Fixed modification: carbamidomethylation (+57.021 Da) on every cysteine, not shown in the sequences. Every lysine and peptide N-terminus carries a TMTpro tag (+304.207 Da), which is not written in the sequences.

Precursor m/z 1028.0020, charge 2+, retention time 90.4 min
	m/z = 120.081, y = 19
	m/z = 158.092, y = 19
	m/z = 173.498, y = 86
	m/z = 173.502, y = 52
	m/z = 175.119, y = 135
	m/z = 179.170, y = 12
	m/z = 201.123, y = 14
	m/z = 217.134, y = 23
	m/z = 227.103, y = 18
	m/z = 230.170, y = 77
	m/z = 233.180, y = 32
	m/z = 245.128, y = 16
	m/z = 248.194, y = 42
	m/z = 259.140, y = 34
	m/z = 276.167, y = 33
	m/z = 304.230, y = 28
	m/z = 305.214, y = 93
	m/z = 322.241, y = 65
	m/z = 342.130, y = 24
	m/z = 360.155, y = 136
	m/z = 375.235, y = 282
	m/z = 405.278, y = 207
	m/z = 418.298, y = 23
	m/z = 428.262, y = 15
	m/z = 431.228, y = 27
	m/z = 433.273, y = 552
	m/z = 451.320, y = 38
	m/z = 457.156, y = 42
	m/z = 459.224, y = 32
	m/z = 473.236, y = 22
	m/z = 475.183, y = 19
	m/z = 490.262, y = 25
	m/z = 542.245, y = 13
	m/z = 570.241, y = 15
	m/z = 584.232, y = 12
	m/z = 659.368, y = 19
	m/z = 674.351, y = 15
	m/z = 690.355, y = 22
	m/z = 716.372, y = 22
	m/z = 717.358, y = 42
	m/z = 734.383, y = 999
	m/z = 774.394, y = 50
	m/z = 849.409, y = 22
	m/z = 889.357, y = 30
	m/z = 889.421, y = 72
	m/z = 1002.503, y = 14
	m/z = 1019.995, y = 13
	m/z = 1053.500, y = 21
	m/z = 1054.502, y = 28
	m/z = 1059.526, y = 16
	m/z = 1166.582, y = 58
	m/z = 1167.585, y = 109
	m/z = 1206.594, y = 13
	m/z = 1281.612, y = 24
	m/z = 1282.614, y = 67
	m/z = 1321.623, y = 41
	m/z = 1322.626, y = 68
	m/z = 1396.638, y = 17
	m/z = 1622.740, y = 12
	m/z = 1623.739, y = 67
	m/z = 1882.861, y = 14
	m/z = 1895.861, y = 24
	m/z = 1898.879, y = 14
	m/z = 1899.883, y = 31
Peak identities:
ion	m/z
y6	734.383
b1	433.273
y3	375.235
a1	405.278
int. FDP	360.155
y1	175.119
cleaved tag	305.214
b5	889.421
y10	1166.582
b4	774.394
y6-NH3	717.358
int. PEDD	457.156
b9	1321.623
y2-NH3	259.140
y2	276.167
int. PFDV	459.224
y4	490.262
int. PED	342.130
y11	1281.612
int. PF-CO	217.134
y6-H2O	716.372
y7	849.409
y4-NH3	473.236
y9	1053.500
int. DPFD	475.183
b3	659.368
immonium F	120.081
y1-NH3	158.092
int. PE	227.103
y12	1396.638
int. PF	245.128
b7	1059.526
int. PEDDL	570.241
int. VT	201.123
b6	1002.503
b8	1206.594
y14	1622.740
ID: QPEDDLGFDPFDVTR [99%]
PTMs: only the fixed ones
Elemental formula: C85[13C]7H136N20[15N]2O31
Calculated monoisotopic mass: 2053.9917 Da
Cleavages seen: 12 of 14
Species: Rattus norvegicus
Order not shown by the fragments: P2-E3, P10-F11

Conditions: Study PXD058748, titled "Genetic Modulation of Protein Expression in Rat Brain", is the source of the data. Species: Rattus norvegicus. The sample was digested using trypsin. The mass spectrometer used was Orbitrap Fusion, with HCD as the fragmentation method.